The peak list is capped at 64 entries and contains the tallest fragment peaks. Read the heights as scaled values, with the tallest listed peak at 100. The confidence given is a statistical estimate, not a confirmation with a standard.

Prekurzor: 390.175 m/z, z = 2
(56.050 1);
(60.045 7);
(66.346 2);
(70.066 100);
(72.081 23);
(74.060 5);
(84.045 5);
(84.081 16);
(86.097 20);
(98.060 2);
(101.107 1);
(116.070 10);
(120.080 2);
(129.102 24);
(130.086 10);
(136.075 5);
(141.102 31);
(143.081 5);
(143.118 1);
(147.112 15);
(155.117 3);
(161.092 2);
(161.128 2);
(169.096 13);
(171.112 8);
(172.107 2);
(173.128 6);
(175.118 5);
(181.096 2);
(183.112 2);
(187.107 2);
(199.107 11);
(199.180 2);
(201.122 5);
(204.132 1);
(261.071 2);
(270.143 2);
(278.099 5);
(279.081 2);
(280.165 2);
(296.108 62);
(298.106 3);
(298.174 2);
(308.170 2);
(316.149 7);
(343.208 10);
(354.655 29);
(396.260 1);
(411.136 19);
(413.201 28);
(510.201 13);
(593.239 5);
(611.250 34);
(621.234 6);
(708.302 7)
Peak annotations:
70.066 → imm. P
296.108 → y2
611.250 → y5
141.102 → a2
354.655 → y6(2+)
413.201 → internal PTVD
129.102 → y1-H2O
72.081 → imm. V
411.136 → y3
84.081 → imm. K-NH3
147.112 → y1
169.096 → b2
510.201 → y4
199.107 → internal PT
130.086 → y1-NH3
171.112 → internal PT-CO
316.149 → internal TVD
708.302 → y6
173.128 → internal TV-CO
201.122 → internal TV
74.060 → imm. T
278.099 → y2-H2O
593.239 → y5-H2O
280.165 → internal PTV-H2O
183.112 → internal TV-H2O
270.143 → b3
298.174 → internal PTV
279.081 → y2-NH3
181.096 → internal PT-H2O
101.107 → imm. K
Shortlist: {"APTVDC[Methylthio]K": "99%"}
Chemical formula: C31H54N8O11S2
Calculated monoisotopic mass: 778.3353 Da
Matched intensity: 83%
Bonds covered: 6 of 6
Protein: Low-affinity Fe(2+) transport protein (FET4, P40988)
Taxon: Saccharomyces cerevisiae

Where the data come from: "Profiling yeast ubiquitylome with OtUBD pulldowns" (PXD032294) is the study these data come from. Sample: Saccharomyces cerevisiae. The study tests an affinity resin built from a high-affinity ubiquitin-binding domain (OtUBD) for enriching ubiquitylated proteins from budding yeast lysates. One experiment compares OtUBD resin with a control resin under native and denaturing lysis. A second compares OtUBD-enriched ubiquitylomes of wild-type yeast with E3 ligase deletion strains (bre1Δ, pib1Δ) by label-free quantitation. Sample conditions: material: whole cell lysate, affinity pulldown eluate; medium: YPD; time: mid-exponential phase. Digestion protease: trypsin. Acquisition instrument: Q Exactive.